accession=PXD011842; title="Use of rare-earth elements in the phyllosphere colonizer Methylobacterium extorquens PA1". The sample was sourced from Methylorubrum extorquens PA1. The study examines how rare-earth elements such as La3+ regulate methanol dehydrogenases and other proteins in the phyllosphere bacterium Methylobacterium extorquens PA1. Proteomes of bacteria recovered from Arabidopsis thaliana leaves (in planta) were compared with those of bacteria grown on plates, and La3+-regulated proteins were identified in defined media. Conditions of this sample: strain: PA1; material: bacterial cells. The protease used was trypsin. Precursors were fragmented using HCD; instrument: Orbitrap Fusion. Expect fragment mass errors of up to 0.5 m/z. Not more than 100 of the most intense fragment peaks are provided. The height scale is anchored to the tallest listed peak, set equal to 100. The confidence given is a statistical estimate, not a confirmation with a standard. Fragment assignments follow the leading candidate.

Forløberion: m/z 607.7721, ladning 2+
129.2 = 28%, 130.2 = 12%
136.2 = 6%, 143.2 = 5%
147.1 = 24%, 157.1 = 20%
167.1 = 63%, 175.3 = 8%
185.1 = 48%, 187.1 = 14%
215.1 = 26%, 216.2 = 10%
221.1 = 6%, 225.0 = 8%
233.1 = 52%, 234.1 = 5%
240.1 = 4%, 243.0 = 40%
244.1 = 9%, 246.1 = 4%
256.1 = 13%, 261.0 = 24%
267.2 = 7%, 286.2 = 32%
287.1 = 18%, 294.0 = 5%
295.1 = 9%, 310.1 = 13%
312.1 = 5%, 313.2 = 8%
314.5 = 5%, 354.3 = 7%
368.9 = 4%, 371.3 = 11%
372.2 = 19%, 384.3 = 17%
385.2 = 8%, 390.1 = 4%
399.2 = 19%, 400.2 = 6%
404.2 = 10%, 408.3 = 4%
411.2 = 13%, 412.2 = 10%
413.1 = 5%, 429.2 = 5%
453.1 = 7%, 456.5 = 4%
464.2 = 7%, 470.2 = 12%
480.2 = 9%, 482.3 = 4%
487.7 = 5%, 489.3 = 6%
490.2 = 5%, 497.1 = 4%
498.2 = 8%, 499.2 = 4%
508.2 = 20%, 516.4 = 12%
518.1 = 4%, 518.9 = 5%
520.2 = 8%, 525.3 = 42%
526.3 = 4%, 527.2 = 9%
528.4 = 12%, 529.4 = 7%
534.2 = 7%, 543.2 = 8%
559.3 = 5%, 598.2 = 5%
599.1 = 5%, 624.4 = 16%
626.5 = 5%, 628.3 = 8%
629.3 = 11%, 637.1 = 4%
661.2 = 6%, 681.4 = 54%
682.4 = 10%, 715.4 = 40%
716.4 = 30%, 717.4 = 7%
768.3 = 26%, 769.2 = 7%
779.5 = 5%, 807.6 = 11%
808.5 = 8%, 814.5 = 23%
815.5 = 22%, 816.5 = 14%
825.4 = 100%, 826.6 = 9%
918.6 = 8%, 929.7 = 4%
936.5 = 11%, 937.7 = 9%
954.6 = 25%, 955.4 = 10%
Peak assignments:
m/z 825.4: y8+
m/z 681.4: y6+
m/z 233.1: a2+
m/z 525.3: y4+
m/z 243.0: b2-H2O+
m/z 768.3: y7+
m/z 954.6: y9+
m/z 261.0: b2+
m/z 147.1: y1+
m/z 508.2: y4-NH3+
m/z 372.2: b3-H2O+
m/z 624.4: y5+
m/z 411.2: y3+
m/z 310.1: y2+
m/z 682.4: y6+ isotope
m/z 955.4: y9+ isotope
m/z 826.6: y8+ isotope
m/z 543.2: y10++
m/z 769.2: y7+ isotope
m/z 534.2: b5+
m/z 136.2: imm(Y)
m/z 429.2: b4-H2O+
m/z 390.1: b3+
m/z 526.3: y4+ isotope
Sequences that fit:
- EMEGSGVNTYK	0.99
Precursor mass error: +0.9 ppm; Cleavages seen: 10 of 10; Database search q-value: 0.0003; Source protein: Catalase (katA, A0A1S1NVM4); Position in protein: 197-207; Residues the ladder does not order: none